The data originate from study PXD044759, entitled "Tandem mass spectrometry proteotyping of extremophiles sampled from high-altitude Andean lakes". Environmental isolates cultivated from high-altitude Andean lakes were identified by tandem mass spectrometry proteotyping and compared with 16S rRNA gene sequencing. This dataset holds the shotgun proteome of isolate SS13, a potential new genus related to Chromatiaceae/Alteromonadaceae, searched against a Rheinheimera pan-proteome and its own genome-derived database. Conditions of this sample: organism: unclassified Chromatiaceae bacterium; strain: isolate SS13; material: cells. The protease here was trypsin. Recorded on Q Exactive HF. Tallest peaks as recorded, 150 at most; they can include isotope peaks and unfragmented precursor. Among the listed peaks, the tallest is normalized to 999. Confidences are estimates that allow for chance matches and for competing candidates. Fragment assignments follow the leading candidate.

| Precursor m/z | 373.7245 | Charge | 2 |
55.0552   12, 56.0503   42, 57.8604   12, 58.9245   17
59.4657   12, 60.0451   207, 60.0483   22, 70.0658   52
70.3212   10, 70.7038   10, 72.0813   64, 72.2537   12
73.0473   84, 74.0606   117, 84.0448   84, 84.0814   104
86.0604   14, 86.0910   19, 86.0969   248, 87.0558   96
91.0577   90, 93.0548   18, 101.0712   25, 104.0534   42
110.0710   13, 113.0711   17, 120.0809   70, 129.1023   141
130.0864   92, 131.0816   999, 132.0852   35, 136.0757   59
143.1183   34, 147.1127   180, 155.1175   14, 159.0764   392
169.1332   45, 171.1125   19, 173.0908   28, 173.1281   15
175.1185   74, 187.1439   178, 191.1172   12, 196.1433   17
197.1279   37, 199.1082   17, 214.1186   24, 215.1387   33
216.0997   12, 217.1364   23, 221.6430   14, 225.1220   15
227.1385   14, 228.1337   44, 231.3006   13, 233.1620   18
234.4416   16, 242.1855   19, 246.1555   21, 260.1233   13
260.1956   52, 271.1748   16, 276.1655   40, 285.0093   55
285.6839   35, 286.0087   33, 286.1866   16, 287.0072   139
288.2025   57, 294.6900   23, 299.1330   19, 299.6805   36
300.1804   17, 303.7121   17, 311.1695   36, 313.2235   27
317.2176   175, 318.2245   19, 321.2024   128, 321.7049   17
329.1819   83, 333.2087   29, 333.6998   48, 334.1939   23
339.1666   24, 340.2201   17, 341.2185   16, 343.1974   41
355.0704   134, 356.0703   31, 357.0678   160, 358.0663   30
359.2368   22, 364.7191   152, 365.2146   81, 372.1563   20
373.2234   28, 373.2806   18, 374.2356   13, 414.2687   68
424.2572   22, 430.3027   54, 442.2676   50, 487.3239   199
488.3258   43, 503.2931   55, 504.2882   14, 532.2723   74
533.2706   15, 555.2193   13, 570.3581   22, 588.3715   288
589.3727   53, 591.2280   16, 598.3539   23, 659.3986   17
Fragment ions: y1 +K (147.1127) | y2 +L (260.1956) | y3 +G (317.2176) | y4 +L (430.3027) | y5 +G (487.3239) | y6 +T (588.3715) | y6^2 (294.6900) | b2 +SA (159.0764) | b3 +T (260.1233) | y1-H2O (129.1023) | y1-NH3 (130.0864) | y2-H2O (242.1855) | y6-H2O (570.3581) | y6-H2O^2 (285.6839) | y7-H2O^2 (321.2024) | b4-H2O (299.1330) | a1 (60.0451) | a2 (131.0816) | precursor-H2O^2 (364.7191) | precursor-NH3^2 (365.2146) | int(GL-CO) (143.1183) | int(GL) (171.1125) | int(AT) (173.0908) | int(GLG) (228.1337) | int(TGLG) (329.1819) | int(GLGL) (341.2185) | int(ATGL) (343.1974) | immonium T (74.0606) | immonium K-NH3 (84.0814) | immonium L/I (86.0969) | a2 iso1 (132.0852) | y6-H2O^2 iso1 (286.1866) | y7-H2O^2 iso1 (321.7049) | y5 iso1 (488.3258) | y6 iso1 (589.3727)
Candidates:
- SATGLGLK (99%)
Mods: none | Theoretical neutral mass: 745.4334 Da | Measured neutral mass: 745.434 Da | Residues whose order the peaks leave open: S1-A2